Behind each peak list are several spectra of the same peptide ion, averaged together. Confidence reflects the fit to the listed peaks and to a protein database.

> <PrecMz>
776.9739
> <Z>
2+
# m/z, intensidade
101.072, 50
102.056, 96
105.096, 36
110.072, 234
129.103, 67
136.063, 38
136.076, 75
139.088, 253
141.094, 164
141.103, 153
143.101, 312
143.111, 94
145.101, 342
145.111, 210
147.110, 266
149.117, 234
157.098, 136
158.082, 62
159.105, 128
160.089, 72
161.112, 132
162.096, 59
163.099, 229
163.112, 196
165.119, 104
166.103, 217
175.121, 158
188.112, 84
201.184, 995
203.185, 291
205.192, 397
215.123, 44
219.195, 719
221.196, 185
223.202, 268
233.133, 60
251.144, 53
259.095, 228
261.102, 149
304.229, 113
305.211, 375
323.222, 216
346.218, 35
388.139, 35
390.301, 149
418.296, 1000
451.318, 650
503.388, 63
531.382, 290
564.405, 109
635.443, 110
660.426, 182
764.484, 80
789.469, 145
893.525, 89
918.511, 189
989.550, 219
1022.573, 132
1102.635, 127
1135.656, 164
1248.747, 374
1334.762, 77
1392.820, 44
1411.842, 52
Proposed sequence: (+304.21)-LIEEEALK(+304.21)
ID confidence: very strong, 99%
Not ruled out: n/a
Elemental formula: C56[13C]14H121N15[15N]2O21
Calculated mass: 1551.9333 Da
Cleavages seen: 7 of 7
Source protein: Ribonuclease E (rne, P21513)
Protein positions: 426-433
Residues the ladder does not order: none
Fragment annotation: 102.056 immonium E | 305.211 tag ion | 388.139 internal EEE | 390.301 a1 | 418.296 b1 | 451.318 y1 | 503.388 a2 | 531.382 b2 | 564.405 y2 | 635.443 y3 | 660.426 b3 | 764.484 y4 | 789.469 b4 | 893.525 y5 | 918.511 b5 | 989.550 b6 | 1022.573 y6 | 1102.635 b7 | 1135.656 y7

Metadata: Sample source (organism): Escherichia coli. Spectra were acquired by HCD fragmentation.